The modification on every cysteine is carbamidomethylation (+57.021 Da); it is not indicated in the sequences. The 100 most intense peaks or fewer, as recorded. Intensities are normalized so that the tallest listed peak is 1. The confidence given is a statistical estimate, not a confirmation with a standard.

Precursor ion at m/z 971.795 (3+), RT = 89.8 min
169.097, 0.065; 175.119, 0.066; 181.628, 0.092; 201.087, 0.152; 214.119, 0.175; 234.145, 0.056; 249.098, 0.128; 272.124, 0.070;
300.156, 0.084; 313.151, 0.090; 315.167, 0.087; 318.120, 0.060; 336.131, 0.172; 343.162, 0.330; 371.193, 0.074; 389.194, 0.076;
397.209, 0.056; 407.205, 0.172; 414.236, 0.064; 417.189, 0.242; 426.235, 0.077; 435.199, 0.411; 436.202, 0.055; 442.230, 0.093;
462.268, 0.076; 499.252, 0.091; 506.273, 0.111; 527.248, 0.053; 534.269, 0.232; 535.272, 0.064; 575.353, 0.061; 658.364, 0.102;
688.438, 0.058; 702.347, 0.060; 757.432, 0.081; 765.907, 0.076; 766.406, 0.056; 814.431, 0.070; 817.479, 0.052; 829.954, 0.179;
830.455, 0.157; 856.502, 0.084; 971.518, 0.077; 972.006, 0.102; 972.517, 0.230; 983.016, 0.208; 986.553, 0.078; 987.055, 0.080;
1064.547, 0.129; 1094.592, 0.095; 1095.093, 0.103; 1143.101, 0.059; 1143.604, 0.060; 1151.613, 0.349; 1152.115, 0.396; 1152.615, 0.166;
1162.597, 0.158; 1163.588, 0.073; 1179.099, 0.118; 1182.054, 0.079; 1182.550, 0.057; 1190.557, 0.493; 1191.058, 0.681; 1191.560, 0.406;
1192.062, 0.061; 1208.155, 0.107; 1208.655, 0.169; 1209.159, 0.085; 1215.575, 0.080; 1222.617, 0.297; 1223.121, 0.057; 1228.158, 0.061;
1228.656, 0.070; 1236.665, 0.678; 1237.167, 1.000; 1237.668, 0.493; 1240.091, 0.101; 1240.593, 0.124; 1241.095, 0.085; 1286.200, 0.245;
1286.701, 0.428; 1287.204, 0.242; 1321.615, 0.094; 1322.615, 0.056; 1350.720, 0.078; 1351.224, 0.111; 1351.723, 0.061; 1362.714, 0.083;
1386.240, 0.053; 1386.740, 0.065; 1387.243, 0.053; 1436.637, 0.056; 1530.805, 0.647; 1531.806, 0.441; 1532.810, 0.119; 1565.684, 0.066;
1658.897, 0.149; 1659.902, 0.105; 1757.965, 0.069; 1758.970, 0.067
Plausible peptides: {"(-17.03)-QHSVVPSQIFELEDGTSSYKDFAMSK": "good"}
Modifications: cyclisation to pyroglutamate on the N-terminus
Molecular formula: C129H193N31O44S
Calculated mass: 2912.3538 Da
Residues the ladder does not order: Q1-H2, P6-L12, G15-M24, S25-K26
Explained peaks: 234.145 y2+; 249.098 b2+; 313.151 int(PSQ); 318.120 b3-H2O+; 336.131 b3+; 407.205 a4+; 417.189 b4-H2O+; 426.235 int(PSQI); 435.199 b4+; 436.202 b4+ isotope; 506.273 a5+; 534.269 b5+; 535.272 b5+ isotope; 702.347 int(PSQIFE); 1182.054 y21-NH3++; 1182.550 y21-NH3++ isotope; 1190.557 y21++; 1191.058 y21++ isotope; 1191.560 y21++ 2nd isotope; 1192.062 y21++ 3rd isotope; 1240.091 y22++; 1240.593 y22++ isotope; 1241.095 y22++ 2nd isotope; 1321.615 y12+; 1322.615 y12+ isotope; 1436.637 y13+; 1565.684 y14+
Another precursor seems to contribute: AAAEVGINSETIVKPASISEEELLSSIR/3 at m/z 971.86, with 175.119 y1+; 214.119 b3+; 343.162 b4+; 442.230 b5+; 462.268 y4+; 499.252 b6+; 575.353 y5+; 688.438 y6+; 817.479 y7+; 1162.597 y10+; 1362.714 y12+; 1530.805 y14+; 1658.897 y15+; 1757.965 y16+

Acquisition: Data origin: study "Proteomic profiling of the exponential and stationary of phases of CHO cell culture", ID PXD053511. Species of origin: Cricetulus griseus. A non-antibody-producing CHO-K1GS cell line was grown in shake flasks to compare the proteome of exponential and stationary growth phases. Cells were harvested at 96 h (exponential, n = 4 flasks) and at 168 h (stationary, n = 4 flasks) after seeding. Sample details: strain: CHO-K1GS (non-antibody producing); material: cell pellet; medium: CD FortiCHO with 4 mM L-glutamine; treatment: cycloheximide before harvest; dose: 100 µg/ml for 5 min; time: 96 h (exponential phase). For digestion, trypsin was used. The measurements used Orbitrap Eclipse as the mass spectrometer and HCD for fragmentation.